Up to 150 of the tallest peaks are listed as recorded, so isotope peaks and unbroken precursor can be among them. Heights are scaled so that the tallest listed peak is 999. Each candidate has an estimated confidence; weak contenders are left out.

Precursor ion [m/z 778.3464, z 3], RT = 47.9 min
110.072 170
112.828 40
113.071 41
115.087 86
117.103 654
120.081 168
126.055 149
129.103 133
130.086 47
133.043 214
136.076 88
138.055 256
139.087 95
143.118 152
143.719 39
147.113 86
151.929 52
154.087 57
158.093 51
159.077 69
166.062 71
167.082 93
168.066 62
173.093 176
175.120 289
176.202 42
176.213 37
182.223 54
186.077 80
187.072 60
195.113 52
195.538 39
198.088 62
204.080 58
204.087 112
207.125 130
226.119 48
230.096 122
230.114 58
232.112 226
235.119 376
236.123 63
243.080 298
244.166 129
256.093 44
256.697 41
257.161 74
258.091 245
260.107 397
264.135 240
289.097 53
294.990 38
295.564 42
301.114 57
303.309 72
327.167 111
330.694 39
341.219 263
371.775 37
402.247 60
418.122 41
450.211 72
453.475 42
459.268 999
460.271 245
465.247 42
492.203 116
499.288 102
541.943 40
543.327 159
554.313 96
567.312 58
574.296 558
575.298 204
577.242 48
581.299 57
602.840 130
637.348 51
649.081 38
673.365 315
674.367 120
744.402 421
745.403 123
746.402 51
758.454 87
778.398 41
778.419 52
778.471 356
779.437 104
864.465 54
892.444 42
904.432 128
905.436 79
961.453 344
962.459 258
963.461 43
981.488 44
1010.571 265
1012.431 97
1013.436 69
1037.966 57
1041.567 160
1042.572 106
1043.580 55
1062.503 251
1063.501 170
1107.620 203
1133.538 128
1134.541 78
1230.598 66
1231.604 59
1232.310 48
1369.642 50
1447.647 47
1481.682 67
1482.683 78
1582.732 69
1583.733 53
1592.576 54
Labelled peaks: 175.120 y1 +R | 402.247 y4 +GAV | 459.268 y5 +G | 574.296 y6 +D | 673.365 y7 +V | 744.402 y8 +A | 904.432 y9 +C(+57.02) | 961.453 y10 +G | 1062.503 y11 +T | 1133.538 y12 +A | 1481.682 y15 +NSF | 1582.732 y16 +T | 260.107 b2 +VC(+57.02) | 158.093 y1-NH3 | 257.161 y2-NH3 | 232.112 a2 | 230.114 int. ATG | 289.097 int. GC(+57.02)A | 301.114 int. DGGA | 418.122 int. C(+57.02)PC(+57.02) | 450.211 int. PHTN | 492.203 int. PC(+57.02)PH | 110.072 immonium H | 120.081 immonium F | 133.043 immonium C(cam) | 460.271 y5 isotope | 575.298 y6 isotope | 674.367 y7 isotope | 745.403 y8 isotope | 746.402 y8 2nd isotope | 905.436 y9 isotope | 962.459 y10 isotope | 963.461 y10 2nd isotope | 1063.501 y11 isotope | 1134.541 y12 isotope | 1482.683 y15 isotope | 1583.733 y16 isotope
Rank 1: VC(+57.02)PC(+57.02)PHTNSFATGC(+57.02)AVDGGAVR
Confidence in the match: 99%
Not ruled out: none in contention
Formula: C95H149N31O32S3
Mass error: +1.1 ppm
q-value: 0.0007
Organism: Mus musculus
Neutral mass: 2332.017 Da
Order taken from the database: V1-C2, P3-H6, N8-F10, G19-V21

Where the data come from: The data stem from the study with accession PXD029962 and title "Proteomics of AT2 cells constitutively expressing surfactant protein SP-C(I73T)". Source species: Mus musculus. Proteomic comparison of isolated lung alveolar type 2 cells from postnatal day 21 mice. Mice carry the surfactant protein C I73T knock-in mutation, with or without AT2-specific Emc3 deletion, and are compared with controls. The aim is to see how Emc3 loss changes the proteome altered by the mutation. The sample: strain: C57BL/6J; material: isolated lung alveolar type 2 cells; genotype: Sftpc I73T knock-in with Emc3 deletion in AT2 cells (I73T/CreERT;Emc3 flox/flox). Cleavage enzyme: trypsin. The instrument was Q Exactive HF, and the fragmentation method was HCD.